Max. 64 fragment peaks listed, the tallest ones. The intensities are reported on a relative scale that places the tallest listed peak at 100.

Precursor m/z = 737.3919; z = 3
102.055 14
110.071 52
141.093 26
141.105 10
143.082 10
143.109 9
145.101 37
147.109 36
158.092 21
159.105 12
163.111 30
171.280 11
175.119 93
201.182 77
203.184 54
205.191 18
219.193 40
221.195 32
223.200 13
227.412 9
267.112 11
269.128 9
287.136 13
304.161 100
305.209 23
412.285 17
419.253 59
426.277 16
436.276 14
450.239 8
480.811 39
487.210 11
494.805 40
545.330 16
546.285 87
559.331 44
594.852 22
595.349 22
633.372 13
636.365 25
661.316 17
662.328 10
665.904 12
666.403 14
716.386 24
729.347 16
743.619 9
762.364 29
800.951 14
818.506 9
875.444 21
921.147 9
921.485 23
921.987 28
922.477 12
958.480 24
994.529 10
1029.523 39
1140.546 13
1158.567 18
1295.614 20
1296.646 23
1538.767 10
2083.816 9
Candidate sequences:
1) [iTRAQ8plex]-NK[iTRAQ8plex]HEAM[Oxidation]ITDLEER, 0.99
Precursor error: -3.8 ppm | Share of listed intensity explained: 48% | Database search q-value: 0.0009
Interpreted peaks:
175.119	y1
304.161	y2
546.285	y4
661.316	y5
762.364	y6
875.444	y7
419.253	b1
426.277	b2++
494.805	b3++
559.331	b4++
594.852	b5++
158.092	y1-NH3
287.136	y2-NH3
958.480	y8-CH4SO
1029.523	y9-CH4SO
1158.567	y10-CH4SO
1295.614	y11-CH4SO
716.386	b7-NH3++
102.055	imm E
110.071	imm H
595.349	b5++ isotope

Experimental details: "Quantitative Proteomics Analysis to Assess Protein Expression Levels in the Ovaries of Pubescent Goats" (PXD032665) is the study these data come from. Source species: Capra hircus. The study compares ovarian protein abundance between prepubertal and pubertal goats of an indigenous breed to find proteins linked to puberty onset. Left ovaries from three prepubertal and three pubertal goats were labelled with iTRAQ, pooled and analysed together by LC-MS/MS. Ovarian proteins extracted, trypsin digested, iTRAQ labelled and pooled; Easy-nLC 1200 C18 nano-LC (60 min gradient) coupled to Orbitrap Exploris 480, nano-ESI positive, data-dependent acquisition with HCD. Sample conditions: strain: Anhui white goat; material: ovary; itraq mix: prepubertal and pubertal ovaries. Digestion of the proteins employed trypsin.